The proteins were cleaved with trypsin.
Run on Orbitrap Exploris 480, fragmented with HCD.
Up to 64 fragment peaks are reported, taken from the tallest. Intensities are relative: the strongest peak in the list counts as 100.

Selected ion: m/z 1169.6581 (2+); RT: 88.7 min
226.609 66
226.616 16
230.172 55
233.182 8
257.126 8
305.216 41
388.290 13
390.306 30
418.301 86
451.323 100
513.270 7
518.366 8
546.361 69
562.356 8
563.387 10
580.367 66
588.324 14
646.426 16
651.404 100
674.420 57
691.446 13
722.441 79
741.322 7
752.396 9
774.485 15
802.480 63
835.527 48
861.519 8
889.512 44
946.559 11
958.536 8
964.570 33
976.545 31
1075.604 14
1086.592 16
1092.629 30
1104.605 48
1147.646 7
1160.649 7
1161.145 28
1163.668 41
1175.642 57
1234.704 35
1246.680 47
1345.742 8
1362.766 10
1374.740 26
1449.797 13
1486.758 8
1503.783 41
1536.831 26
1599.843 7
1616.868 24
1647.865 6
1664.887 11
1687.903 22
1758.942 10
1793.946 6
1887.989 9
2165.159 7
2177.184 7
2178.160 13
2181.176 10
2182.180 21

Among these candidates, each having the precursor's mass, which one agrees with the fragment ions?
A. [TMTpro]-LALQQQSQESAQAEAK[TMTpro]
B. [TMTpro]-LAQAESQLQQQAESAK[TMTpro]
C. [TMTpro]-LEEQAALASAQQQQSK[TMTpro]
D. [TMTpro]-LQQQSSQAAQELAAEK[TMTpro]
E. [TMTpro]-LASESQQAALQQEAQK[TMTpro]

It's D: [TMTpro]-LQQQSSQAAQELAAEK[TMTpro].

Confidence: near certain, 99%
Peaks accounted for: 257.126 = int QQ | 305.216 = whole tag | 390.306 = a1+ | 418.301 = b1+ | 451.323 = y1+ | 518.366 = a2+ | 546.361 = b2+ | 562.356 = y2-H2O+ | 580.367 = y2+ | 646.426 = a3+ | 651.404 = y3+ | 674.420 = b3+ | 722.441 = y4+ | 774.485 = a4+ | 802.480 = b4+ | 835.527 = y5+ | 861.519 = a5+ | 889.512 = b5+ | 946.559 = y6-H2O+ | 958.536 = b6-H2O+ | 964.570 = y6+ | 976.545 = b6+ | 1075.604 = y7-NH3+ | 1086.592 = b7-H2O+ | 1092.629 = y7+ | 1104.605 = b7+ | 1147.646 = a8+ | 1160.649 = precursor-H2O++ | 1161.145 = precursor-NH3++ | 1163.668 = y8+ | 1175.642 = b8+ | 1234.704 = y9+ | 1246.680 = b9+ | 1345.742 = y10-NH3+ | 1362.766 = y10+ | 1374.740 = b10+ | 1449.797 = y11+ | 1486.758 = b11-NH3+ | 1503.783 = b11+ | 1536.831 = y12+ | 1599.843 = b12-NH3+ | 1616.868 = b12+ | 1647.865 = y13-NH3+ | 1664.887 = y13+ | 1687.903 = b13+ | 1758.942 = b14+ | 1887.989 = b15+